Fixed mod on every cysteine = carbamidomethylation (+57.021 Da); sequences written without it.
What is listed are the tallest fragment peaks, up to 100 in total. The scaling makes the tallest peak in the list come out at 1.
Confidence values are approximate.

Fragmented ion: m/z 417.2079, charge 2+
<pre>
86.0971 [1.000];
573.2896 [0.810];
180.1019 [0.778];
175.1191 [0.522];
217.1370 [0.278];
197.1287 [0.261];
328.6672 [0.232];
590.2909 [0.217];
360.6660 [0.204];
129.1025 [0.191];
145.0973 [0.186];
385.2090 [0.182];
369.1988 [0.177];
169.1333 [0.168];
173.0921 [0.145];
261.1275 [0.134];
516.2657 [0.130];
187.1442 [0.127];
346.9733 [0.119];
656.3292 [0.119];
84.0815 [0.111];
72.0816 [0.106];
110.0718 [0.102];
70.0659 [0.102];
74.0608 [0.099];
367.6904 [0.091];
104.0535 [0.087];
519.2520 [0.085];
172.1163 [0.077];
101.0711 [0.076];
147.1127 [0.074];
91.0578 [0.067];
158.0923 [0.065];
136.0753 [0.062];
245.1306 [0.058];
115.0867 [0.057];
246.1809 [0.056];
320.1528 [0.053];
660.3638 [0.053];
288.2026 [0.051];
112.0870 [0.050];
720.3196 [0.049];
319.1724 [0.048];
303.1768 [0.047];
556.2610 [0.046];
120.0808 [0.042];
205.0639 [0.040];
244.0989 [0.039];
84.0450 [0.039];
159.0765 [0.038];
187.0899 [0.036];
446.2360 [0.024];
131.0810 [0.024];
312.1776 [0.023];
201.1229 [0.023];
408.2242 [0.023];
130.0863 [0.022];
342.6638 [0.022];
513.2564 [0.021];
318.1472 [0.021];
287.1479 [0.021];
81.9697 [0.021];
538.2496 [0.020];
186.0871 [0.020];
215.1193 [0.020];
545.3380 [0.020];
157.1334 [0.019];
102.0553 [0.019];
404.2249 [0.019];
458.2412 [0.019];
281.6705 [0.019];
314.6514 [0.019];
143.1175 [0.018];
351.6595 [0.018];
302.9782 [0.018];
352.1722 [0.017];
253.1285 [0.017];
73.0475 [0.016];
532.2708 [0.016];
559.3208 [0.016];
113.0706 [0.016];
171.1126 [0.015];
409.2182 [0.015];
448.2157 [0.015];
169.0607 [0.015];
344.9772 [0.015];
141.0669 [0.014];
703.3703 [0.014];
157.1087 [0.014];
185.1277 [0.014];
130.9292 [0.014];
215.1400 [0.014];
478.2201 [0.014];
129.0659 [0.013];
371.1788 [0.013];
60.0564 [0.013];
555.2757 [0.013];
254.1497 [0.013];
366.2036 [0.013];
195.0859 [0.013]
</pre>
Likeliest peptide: LM[+15.9949]GFGHR (99%)
Mods: oxidation on M2; Calculated monoisotopic mass: 832.4014 Da; Explained intensity: 49%; Backbone bonds with an ion: 6 of 6; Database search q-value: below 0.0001
Explained peaks: 86.0971 (immonium L/I), 573.2896 (y5+), 175.1191 (y1+), 197.1287 (b2-CH4SO+), 328.6672 (y6-CH4SO++), 360.6660 (y6++), 385.2090 (parent-CH4SO++), 369.1988 (y3+), 261.1275 (b2+), 516.2657 (y4+), 656.3292 (y6-CH4SO+), 110.0718 (immonium H), 104.0535 (immonium M), 158.0923 (y1-NH3+), 112.0870 (immonium R-NH3), 720.3196 (y6+), 556.2610 (y5-NH3+), 120.0808 (immonium F), 312.1776 (y2+), 318.1472 (b3+), 287.1479 (y5++), 458.2412 (b5-CH4SO+), 352.1722 (y3-NH3+), 157.1087 (y1-H2O+), 254.1497 (b3-CH4SO+)

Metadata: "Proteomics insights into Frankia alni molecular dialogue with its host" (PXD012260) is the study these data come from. The material is from Frankia alni ACN14a. Conditions of this sample: strain: ACN14a. Peptides were generated by digestion with trypsin. The measurements were made on Q Exactive.